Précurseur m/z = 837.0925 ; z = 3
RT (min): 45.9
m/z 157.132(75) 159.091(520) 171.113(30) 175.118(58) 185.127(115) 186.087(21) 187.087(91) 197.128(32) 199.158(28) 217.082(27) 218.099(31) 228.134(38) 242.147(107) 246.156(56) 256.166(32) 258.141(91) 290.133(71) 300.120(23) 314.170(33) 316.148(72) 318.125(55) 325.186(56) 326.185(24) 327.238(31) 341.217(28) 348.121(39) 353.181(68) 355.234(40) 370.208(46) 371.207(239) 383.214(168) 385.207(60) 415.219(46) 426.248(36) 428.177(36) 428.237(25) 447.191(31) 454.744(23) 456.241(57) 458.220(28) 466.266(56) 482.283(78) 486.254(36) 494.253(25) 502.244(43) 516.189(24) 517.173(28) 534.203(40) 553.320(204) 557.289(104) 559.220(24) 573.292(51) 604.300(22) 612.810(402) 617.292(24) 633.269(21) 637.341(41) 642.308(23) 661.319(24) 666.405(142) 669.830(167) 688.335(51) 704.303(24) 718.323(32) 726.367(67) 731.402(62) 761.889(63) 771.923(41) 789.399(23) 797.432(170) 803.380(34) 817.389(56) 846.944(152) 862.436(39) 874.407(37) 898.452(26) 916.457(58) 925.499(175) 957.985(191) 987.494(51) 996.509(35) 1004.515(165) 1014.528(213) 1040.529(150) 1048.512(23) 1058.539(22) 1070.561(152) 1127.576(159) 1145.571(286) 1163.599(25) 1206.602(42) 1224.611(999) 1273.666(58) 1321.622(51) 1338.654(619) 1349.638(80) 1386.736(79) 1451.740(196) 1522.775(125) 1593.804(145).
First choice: LAWMTDVVAAINPSDQMIAVHAR, firm
Formula: C110H177N31O32S2 | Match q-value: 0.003 | Neutral mass: 2508.256 Da
Interpreted peaks:
157.13 → a2
159.09 → imm. W
171.11 → int(VA)
175.12 → y1
185.13 → b2
217.08 → int(TD)
228.13 → int(IN)
242.15 → int(VAA)
246.16 → y2
256.17 → int(AAI)
290.13 → int(WM-CO)
300.12 → int(PSD)
314.17 → int(DVV)
316.15 → int(TDV)
318.13 → int(WM)
325.19 → int(INP)
341.22 → int(VVAA)
348.12 → int(MTD)
355.23 → int(VAAI)
370.21 → int(AAIN)
371.21 → b3
383.21 → y3
385.21 → int(DVVA)
415.22 → int(TDVV)
428.18 → int(PSDQ)
447.19 → int(MTDV)
454.74 → y8-NH3^2
482.28 → y4
502.24 → b4
534.20 → int(WMTD)
553.32 → y5
559.22 → int(PSDQM)
604.30 → y11-NH3^2
612.81 → y11^2
661.32 → y12-NH3^2
666.41 → y6
669.83 → y12^2
718.32 → b6
726.37 → y13^2
761.89 → y14^2
789.40 → a7
817.39 → b7
846.94 → y16^2
898.45 → b8-H2O
916.46 → b8
925.50 → y8
987.49 → b9
1004.52 → y19^2
1040.53 → y9
1058.54 → b10
1206.60 → y11-H2O
1224.61 → y11
1321.62 → y12-NH3
1338.65 → y12
1451.74 → y13
1522.78 → y14
1593.80 → y15

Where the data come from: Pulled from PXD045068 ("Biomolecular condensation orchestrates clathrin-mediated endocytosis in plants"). The sample was obtained from Arabidopsis thaliana. Sample conditions: strain: PSB-D; material: cell suspension culture. Cleaved with trypsin. Instrument: Q Exactive.